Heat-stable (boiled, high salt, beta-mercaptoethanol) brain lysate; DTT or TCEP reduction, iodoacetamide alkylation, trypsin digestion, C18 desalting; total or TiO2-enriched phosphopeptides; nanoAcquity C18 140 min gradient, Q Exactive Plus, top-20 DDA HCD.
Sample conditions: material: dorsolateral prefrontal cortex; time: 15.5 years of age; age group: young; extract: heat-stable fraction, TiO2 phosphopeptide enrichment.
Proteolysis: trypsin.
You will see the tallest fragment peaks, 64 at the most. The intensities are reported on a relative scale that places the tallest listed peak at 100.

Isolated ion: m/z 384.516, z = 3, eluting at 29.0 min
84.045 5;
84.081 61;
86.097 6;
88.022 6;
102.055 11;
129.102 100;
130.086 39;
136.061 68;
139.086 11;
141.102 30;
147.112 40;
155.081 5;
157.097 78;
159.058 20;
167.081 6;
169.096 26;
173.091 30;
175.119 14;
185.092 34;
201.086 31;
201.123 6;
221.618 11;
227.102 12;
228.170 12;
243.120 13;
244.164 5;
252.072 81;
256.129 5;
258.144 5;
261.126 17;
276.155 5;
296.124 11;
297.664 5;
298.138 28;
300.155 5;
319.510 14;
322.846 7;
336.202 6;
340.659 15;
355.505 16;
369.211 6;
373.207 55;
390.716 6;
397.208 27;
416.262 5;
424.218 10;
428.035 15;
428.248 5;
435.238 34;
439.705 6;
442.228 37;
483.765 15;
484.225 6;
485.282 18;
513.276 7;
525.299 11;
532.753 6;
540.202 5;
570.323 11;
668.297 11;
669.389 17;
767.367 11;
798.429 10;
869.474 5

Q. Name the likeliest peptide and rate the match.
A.
1. SPAEVKS[Phospho]PEK (confident, 99%)

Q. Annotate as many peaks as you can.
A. 129.102 is y1-H2O, 157.097 is a2, 84.081 is imm. K-NH3, 373.207 is y3, 147.112 is y1, 130.086 is y1-NH3, 442.228 is y4-H3PO4, 435.238 is y8-H3PO4++, 185.092 is b2, 298.138 is internal PAE, 397.208 is internal PAEV, 669.389 is y6-H3PO4, 355.505 is y9+++, 483.765 is y9-H3PO4++, 102.055 is imm. E, 525.299 is internal PAEVK, 221.618 is y4-H3PO4++, 767.367 is y6, 570.323 is y5-H3PO4, 668.297 is y5, 798.429 is y7-H3PO4, 484.225 is y8++, 167.081 is b2-H2O, 532.753 is y9++, 439.705 is y7-H2O++, 540.202 is y4, 297.664 is b6-H2O++, 300.155 is internal AEV, 869.474 is y8-H3PO4, 428.248 is internal AEVK, 276.155 is y2, 84.045 is imm. E-H2O, 256.129 is b3, 258.144 is y2-H2O